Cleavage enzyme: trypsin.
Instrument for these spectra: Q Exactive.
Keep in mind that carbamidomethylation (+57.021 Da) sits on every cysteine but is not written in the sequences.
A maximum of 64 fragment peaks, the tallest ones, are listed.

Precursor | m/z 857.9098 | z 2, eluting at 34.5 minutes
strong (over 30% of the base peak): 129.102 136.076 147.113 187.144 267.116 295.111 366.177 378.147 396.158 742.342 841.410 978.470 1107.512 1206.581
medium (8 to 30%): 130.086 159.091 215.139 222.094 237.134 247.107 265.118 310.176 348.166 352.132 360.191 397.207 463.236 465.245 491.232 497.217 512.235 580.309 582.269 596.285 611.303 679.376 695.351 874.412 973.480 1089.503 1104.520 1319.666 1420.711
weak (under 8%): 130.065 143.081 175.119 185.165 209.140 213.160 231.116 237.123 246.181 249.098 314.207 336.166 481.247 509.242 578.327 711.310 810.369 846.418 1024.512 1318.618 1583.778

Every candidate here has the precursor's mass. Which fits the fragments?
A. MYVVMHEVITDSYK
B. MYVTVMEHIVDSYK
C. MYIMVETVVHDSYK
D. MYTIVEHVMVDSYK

D.

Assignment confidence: very high, 99%
Assigned peaks: a2 (267.116), b3-H2O (378.147), b3 (396.158), b2 (295.111), imm Y (136.076), y6 (742.342), y10 (1206.581), y8 (978.470), y9 (1107.512), internal VEH (366.177), y7 (841.410), y1 (147.113), y1-H2O (129.102), internal TI-CO (187.144), y3 (397.207), y12 (1420.711), y1-NH3 (130.086), internal TI (215.139), y4 (512.235), y11 (1319.666), y2 (310.176), b4-H2O (491.232), y5 (611.303), b8 (973.480), internal VEHV (465.245), internal YT (265.118), b7 (874.412), internal HV (237.134), internal VEH-H2O (348.166), y9-H2O (1089.503), internal YT-H2O (247.107), b9 (1104.520), internal EHVM (497.217), b4 (509.242), internal TIV (314.207), a4 (481.247), y13 (1583.778), b11 (1318.618), internal HV-CO (209.140), internal YT-CO (237.123), a7 (846.418), internal VM (231.116), internal IV (213.160), internal IV-CO (185.165)